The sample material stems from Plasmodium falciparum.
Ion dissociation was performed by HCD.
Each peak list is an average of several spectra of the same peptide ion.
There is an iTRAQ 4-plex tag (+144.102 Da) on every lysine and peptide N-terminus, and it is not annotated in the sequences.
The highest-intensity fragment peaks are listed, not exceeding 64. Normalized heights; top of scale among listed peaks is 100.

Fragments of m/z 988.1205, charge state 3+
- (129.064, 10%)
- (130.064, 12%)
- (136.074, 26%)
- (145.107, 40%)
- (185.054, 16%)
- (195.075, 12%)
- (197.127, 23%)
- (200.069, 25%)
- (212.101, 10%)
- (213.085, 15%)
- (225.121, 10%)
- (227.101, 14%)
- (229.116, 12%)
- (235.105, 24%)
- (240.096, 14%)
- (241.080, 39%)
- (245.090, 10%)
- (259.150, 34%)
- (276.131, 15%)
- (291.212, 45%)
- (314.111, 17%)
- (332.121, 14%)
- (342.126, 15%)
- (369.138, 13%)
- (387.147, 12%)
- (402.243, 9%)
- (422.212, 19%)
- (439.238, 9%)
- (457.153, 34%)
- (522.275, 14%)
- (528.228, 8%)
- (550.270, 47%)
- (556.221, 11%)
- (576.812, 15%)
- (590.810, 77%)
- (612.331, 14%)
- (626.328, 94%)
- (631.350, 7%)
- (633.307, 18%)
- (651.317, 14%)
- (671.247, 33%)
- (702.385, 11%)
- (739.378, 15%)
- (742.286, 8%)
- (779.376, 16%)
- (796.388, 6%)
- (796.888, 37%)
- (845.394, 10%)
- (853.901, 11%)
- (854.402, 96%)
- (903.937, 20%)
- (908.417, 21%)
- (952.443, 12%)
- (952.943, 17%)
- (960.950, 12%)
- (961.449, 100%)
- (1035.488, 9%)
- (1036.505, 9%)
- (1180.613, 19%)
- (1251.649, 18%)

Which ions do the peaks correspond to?
b(1) +N = 259.150; b(2) +Y = 422.212; b(3) +Q = 550.270; b(4) +T = 651.317; b(5) +Q = 779.376; b(6) +E = 908.417; b(7) +K = 1180.613; b(7)^2+ = 590.810; b(8) +A = 1251.649; b(8)^2+ = 626.328; b(10)^2+ +PE = 739.378; b(11)^2+ +D = 796.888; b(12)^2+ +D = 854.402; b(13)^2+ +V = 903.937; b(14)^2+ +D = 961.449; b(4)-18 = 633.307; b(12)-18^2+ = 845.394; b(14)-18^2+ = 952.443; b(14)-17^2+ = 952.943; a(3) = 522.275; int PE = 227.101; int ID = 229.116; int FQ = 276.131; int PED = 342.126; int QEE-18 = 369.138; int QEE = 387.147; int EK = 402.243; int PEDD = 457.153; int PEDDV = 556.221; int TQEK = 631.350; int PEDDVD = 671.247; Imm-Y = 136.074; cleaved tag = 145.107

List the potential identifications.
NYQTQEKAPEDDVDFQEEIDNF (firm)

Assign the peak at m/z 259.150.
The peak at m/z 259.150 is the ion b(1), which here means the first residue (N), charge 1+.

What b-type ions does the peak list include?
b1, b2, b3, b4, b5, b6, b7, b8, b10, b11, b12, b13 and b14.